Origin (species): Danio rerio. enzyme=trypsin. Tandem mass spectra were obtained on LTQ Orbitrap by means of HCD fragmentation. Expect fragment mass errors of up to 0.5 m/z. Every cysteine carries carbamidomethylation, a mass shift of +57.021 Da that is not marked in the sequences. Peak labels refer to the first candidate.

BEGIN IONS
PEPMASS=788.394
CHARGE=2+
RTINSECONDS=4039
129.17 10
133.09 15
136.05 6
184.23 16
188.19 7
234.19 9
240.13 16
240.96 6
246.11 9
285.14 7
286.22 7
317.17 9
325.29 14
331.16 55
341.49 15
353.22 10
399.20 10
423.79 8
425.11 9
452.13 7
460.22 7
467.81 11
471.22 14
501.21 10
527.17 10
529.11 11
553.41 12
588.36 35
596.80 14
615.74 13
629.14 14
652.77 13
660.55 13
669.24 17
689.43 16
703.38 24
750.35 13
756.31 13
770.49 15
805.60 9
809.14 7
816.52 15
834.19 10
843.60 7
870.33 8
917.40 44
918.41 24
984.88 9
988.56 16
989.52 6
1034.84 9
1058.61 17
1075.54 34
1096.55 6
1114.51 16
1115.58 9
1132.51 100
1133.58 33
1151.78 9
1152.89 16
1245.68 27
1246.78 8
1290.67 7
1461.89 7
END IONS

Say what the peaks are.
703.38  y6
816.52  y7
917.40  y8
1075.54  y10
1132.51  y11
1245.68  y12
331.16  b3
501.21  b5
1058.61  y10-NH3
1114.51  y11-H2O
588.36  y5 or b6
988.56  y9 or b10
918.41  y8 isotope
1133.58  y11 isotope
1246.78  y12 isotope

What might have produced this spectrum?
LGCIGSATLDGENIR
Confidence in the match: 0.99

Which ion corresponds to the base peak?
The signal at m/z 1132.51 corresponds to y11, namely the last 11 residues (GSATLDGENIR), charge 1+.